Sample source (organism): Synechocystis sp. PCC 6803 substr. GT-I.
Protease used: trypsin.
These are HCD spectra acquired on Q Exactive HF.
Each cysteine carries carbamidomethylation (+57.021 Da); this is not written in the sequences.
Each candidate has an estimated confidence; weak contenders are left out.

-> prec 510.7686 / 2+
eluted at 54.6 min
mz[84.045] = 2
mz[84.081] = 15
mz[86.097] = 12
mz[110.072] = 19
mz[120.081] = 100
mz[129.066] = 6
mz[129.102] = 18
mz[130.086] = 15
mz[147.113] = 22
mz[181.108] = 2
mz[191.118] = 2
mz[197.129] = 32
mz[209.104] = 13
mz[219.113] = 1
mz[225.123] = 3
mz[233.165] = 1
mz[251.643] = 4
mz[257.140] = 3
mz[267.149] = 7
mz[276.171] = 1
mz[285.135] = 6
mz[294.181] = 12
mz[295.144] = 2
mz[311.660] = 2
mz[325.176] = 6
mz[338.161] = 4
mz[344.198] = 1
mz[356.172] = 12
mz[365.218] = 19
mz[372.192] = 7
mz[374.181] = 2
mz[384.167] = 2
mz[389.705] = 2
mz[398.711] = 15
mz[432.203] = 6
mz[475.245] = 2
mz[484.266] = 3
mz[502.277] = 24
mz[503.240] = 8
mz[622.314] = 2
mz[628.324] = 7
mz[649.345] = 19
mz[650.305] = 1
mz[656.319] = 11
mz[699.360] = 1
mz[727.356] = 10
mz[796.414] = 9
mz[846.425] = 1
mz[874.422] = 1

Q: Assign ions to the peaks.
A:
147.113	y1
294.181	y2
365.218	y3
502.277	y4
251.643	y4²⁺
649.345	y5
325.176	y5²⁺
796.414	y6
398.711	y6²⁺
225.123	b2
372.192	b3
656.319	b5
727.356	b6
874.422	b7
129.102	y1-H2O
130.086	y1-NH3
276.171	y2-H2O
484.266	y4-H2O
84.045	a1
197.129	a2
344.198	a3
628.324	a5
699.360	a6
846.425	a7
181.108	internal HA-CO
191.118	internal AF-CO
209.104	internal HA
219.113	internal AF
257.140	internal FH-CO
267.149	internal FF-CO
285.135	internal FH
295.144	internal FF
356.172	internal FHA
432.203	internal FFH
503.240	internal FFHA
84.081	imm(K-NH3)
86.097	imm(L/I)
110.072	imm(H)
120.081	imm(F)

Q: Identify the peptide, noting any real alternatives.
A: [-17.0265]-QIFFHAFK, secure, 99%

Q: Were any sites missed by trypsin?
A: None were missed.

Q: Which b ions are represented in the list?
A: b2, b3, b5, b6 and b7.

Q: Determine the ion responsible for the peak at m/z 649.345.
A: The ion at m/z 649.345 is y5, corresponding to the last 5 residues (FHAFK), charge 1+.